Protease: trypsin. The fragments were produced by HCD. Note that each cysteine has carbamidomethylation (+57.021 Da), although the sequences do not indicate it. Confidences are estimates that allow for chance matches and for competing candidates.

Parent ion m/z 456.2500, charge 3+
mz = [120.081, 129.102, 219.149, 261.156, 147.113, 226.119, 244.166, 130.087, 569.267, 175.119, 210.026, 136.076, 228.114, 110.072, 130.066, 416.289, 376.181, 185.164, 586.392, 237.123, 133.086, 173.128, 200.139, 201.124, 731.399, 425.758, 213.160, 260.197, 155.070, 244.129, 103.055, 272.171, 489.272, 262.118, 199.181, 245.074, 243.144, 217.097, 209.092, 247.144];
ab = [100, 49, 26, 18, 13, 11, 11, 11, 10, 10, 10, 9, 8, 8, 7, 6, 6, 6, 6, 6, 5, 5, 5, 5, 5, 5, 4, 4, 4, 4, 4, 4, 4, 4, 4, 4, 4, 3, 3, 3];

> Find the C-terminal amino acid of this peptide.
Lysine, K.

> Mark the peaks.
147.113 → y1
261.156 → y2
376.181 → y3
489.272 → y4
731.399 → y6
247.144 → b2
129.102 → y1-18
130.087 → y1-17
243.144 → y2-18
244.129 → y2-17
219.149 → a2
262.118 → internal-FN
120.081 → imm. F

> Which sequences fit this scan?
FVFNKIEIN(deam)NK - 99%

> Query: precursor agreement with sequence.
The deviation from the calculated m/z of 456.2504 is -0.8 ppm.

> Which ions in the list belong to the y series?
y1, y2, y3, y4 and y6.